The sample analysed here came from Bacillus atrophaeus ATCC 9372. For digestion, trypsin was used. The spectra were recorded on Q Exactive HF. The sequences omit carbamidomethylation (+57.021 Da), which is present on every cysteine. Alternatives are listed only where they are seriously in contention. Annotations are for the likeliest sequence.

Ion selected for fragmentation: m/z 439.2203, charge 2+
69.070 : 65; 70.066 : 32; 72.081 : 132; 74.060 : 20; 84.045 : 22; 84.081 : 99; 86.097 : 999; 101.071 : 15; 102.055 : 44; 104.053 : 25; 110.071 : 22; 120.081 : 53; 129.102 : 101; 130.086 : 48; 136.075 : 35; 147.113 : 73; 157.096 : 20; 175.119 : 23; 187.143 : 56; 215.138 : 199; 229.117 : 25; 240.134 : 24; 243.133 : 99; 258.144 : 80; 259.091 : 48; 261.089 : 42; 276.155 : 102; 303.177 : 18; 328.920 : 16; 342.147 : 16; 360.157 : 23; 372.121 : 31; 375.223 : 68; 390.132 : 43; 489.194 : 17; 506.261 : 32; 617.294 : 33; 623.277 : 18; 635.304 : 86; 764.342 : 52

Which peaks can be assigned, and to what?
147.113 -> y1 +K, 276.155 -> y2 +E, 375.223 -> y3 +V, 506.261 -> y4 +M, 635.304 -> y5 +E, 764.342 -> y6 +E, 243.133 -> b2 +IE, 129.102 -> y1-H2O, 130.086 -> y1-NH3, 258.144 -> y2-H2O, 617.294 -> y5-H2O, 215.138 -> a2, 229.117 -> int(VE), 259.091 -> int(EE), 261.089 -> int(EM), 342.147 -> int(EMV-H2O), 360.157 -> int(EMV), 372.121 -> int(EEM-H2O), 390.132 -> int(EEM), 72.081 -> imm. V, 84.045 -> imm. E-H2O, 84.081 -> imm. K-NH3, 86.097 -> imm. L/I, 102.055 -> imm. E, 104.053 -> imm. M

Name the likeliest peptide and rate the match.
{"IEEMVEK": "99%"}

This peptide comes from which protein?
Ribonuclease Y (rny, A0ABN3Z8I5), residues 284 to 290.

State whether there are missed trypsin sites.
No missed cleavages.

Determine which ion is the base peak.
What appears at m/z 86.097 is imm. L/I, namely the immonium ion of leucine or isoleucine.